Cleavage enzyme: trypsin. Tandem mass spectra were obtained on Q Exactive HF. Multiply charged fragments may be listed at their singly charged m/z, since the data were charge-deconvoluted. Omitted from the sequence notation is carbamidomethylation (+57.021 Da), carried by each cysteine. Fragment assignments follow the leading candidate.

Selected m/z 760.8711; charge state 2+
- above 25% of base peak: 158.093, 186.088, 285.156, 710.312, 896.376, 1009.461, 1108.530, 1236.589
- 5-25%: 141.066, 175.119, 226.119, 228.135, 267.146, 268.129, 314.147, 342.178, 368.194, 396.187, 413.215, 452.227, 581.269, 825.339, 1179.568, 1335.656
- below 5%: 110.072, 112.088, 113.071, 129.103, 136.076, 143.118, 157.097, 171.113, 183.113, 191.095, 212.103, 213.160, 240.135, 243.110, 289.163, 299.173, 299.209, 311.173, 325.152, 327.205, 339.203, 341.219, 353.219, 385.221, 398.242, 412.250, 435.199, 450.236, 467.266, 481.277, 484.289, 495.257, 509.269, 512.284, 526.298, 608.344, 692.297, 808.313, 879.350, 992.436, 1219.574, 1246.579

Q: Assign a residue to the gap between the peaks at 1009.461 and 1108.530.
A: With a residue mass of 99.068, valine (V) matches the gap of 99.069.

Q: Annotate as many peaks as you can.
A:
y11+	1236.589
y8+	1009.461
y7+	896.376
b2+	186.088
b3+	285.156
y9+	1108.530
y5+	710.312
a2+	158.093
y6+	825.339
y12+	1335.656
y10+	1179.568
internal AVG	228.135
b5+	413.215
b5-NH3+	396.187
y4+	581.269
y1+	175.119
y3+	452.227
b3-NH3+	268.129
b4+	342.178
b3-H2O+	267.146
b6+	512.284
internal AVGA	299.173
b6-NH3+	495.257
b4-NH3+	325.152
internal VG	157.097
a5+	385.221
y5-H2O+	692.297
y2+	289.163
internal GAVL	341.219
internal VGAV	327.205
internal VG-CO	129.103
y8-NH3+	992.436
internal AV-CO	143.118
internal AV	171.113
a6+	484.289
y3-NH3+	435.199
Imm-R-NH3	112.088
Imm-Y	136.076
internal VL	213.160
y6-NH3+	808.313
b7-NH3+	608.344
y7-NH3+	879.350

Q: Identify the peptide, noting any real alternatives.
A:
  NAVGAVLADEEYNR (almost certain)